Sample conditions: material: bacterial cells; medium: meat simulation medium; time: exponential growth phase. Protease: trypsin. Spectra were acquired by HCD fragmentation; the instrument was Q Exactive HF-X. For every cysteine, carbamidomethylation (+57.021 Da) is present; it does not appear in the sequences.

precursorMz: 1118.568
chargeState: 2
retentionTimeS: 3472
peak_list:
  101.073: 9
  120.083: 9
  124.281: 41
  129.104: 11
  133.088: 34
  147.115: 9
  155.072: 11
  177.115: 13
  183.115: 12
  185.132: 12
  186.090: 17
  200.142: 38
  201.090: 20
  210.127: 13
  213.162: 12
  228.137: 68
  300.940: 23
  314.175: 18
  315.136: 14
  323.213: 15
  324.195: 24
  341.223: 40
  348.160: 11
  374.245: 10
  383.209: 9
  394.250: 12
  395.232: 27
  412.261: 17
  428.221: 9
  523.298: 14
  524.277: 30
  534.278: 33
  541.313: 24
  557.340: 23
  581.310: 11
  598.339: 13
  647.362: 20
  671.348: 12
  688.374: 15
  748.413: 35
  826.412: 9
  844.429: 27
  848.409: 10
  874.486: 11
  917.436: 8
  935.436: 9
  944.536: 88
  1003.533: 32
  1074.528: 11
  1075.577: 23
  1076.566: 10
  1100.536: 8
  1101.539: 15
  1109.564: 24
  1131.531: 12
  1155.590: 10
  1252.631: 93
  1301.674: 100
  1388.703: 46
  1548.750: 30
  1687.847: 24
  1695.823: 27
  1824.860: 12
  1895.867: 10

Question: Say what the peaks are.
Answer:
1301.674,y11
944.536,y8
228.137,b2
1388.703,y12
341.223,b3
200.142,a2
748.413,y6
534.278,y4
524.277,b5-NH3
1548.750,y13
1695.823,y14
395.232,b4-NH3
324.195,b3-NH3
1109.564,precursor-H2O(2+)
1075.577,y9
201.090,internal AE
647.362,y5
314.175,internal IAE
412.261,b4
688.374,b6
323.213,b3-H2O
523.298,b5-H2O
210.127,b2-H2O
394.250,b4-H2O
185.132,internal IA
671.348,b6-NH3
213.162,internal VI
1824.860,y15
129.104,y1-H2O
348.160,internal AEF
374.245,y3
848.409,b7
935.436,b8
120.083,F immonium
101.073,a1
147.115,y1
917.436,b8-H2O

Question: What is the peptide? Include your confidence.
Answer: QVIAEFCSPEMPVTLCNLK (fairly confident, 90%)

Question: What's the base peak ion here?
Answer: Ion: y11. m/z: 1301.674. Corresponds to the last 11 residues (PEMPVTLCNLK), charge 1+.